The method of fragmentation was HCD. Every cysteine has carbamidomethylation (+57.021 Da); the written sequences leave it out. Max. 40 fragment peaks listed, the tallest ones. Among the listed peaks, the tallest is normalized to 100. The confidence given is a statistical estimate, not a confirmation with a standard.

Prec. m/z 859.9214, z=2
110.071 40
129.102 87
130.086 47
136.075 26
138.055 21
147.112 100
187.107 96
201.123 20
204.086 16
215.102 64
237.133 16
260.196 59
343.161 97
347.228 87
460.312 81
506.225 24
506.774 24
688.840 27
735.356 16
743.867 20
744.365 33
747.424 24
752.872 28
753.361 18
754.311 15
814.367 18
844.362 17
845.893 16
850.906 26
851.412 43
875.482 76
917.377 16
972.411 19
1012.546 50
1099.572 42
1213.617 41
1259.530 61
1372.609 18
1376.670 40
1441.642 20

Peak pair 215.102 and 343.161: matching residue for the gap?
The separation is 128.059, consistent with glutamine (Q) at residue mass 128.059.

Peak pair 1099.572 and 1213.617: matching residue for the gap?
The difference is 114.045, which corresponds to asparagine (N), residue mass 114.043.

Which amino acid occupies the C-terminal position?
K (lysine).

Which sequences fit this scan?
DVQYNSHGATADISLK (firm)

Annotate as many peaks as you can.
110.071 [immonium H], 129.102 [y1-H2O+], 130.086 [y1-NH3+], 136.075 [immonium Y], 147.112 [y1+], 187.107 [a2+], 201.123 [int(IS)], 215.102 [b2+], 260.196 [y2+], 343.161 [b3+], 347.228 [y3+], 460.312 [y4+], 506.225 [b4+], 506.774 [y10++], 688.840 [y13++], 743.867 [y14-H2O++], 744.365 [y14-NH3++], 747.424 [y7+], 752.872 [y14++], 844.362 [b7+], 850.906 [precursor-H2O++], 851.412 [precursor-NH3++], 875.482 [y9+], 972.411 [b9+], 1012.546 [y10+], 1099.572 [y11+], 1213.617 [y12+], 1259.530 [b12+], 1372.609 [b13+], 1376.670 [y13+], 1441.642 [b14-H2O+]